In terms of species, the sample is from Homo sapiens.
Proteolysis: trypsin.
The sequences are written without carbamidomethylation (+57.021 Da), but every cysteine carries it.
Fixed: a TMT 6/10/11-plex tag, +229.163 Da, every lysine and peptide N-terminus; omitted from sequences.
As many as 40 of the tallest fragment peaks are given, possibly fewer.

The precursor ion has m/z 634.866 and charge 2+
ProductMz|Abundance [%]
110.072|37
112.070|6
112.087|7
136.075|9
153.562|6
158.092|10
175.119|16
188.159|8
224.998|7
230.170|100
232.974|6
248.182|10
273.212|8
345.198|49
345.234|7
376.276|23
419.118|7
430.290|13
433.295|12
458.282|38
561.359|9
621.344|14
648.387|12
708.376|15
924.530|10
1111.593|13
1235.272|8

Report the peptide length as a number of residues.
It contains 7 residues.

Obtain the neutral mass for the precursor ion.
Multiplying (m/z − 1.00728) by 2 gives a neutral mass of 1267.717 Da.

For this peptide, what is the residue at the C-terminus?
K, lysine.

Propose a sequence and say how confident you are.
DLYSQGK 99%

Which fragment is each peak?
y1 376.276
y2 433.295
y3 561.359
y4 648.387
y6 924.530
b1 345.198
b2 458.282
b3 621.344
b4 708.376
a2 430.290
Y immonium 136.075
intact tag 230.170

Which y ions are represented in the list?
y1, y2, y3, y4 and y6.